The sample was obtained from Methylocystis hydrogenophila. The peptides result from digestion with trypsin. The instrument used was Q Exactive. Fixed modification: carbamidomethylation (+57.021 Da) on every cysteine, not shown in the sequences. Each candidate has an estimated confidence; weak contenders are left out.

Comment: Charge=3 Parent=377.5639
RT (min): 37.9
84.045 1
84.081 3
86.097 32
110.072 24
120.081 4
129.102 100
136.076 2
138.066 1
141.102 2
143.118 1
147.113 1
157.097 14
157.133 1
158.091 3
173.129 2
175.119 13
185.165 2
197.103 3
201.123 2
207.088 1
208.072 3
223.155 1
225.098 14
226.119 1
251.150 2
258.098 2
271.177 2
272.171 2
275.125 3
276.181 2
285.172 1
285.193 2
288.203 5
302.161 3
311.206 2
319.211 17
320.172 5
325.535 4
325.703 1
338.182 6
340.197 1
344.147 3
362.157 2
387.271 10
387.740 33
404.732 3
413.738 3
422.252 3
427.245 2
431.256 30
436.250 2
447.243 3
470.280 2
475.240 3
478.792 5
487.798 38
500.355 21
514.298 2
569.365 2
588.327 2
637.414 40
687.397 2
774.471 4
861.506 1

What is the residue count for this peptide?
The peptide has 10 residues.

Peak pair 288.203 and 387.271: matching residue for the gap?
The interval measures 99.068 and matches valine (V), residue mass 99.068.

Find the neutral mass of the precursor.
Evaluating 3 × (m/z − 1.00728) gives 1129.670 Da.

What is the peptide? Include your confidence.
GVLSHHLVIR
Confidence: very strong

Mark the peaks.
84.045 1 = ?
84.081 3 = ?
86.097 32 = imm(L/I)
110.072 24 = imm(H)
120.081 4 = ?
129.102 100 = a2
136.076 2 = ?
138.066 1 = ?
141.102 2 = ?
143.118 1 = ?
147.113 1 = ?
157.097 14 = b2
157.133 1 = ?
158.091 3 = y1-NH3
173.129 2 = internal LS-CO
175.119 13 = y1
185.165 2 = ?
197.103 3 = internal SH-CO
201.123 2 = internal LS
207.088 1 = internal SH-H2O
208.072 3 = ?
223.155 1 = internal HL-CO
225.098 14 = internal SH
226.119 1 = ?
251.150 2 = internal HL
258.098 2 = ?
271.177 2 = y2-NH3
272.171 2 = ?
275.125 3 = internal HH
276.181 2 = ?
285.172 1 = ?
285.193 2 = ?
288.203 5 = y2
302.161 3 = ?
311.206 2 = ?
319.211 17 = y5^2
320.172 5 = internal LSH-H2O
325.535 4 = y8^3
325.703 1 = ?
338.182 6 = internal LSH
340.197 1 = ?
344.147 3 = internal SHH-H2O
362.157 2 = internal SHH
387.271 10 = y3
387.740 33 = y6^2
404.732 3 = ?
413.738 3 = ?
422.252 3 = ?
427.245 2 = ?
431.256 30 = y7^2
436.250 2 = ?
447.243 3 = ?
470.280 2 = ?
475.240 3 = internal LSHH
478.792 5 = b9^2
487.798 38 = y8^2
500.355 21 = y4
514.298 2 = ?
569.365 2 = ?
588.327 2 = ?
637.414 40 = y5
687.397 2 = ?
774.471 4 = y6
861.506 1 = y7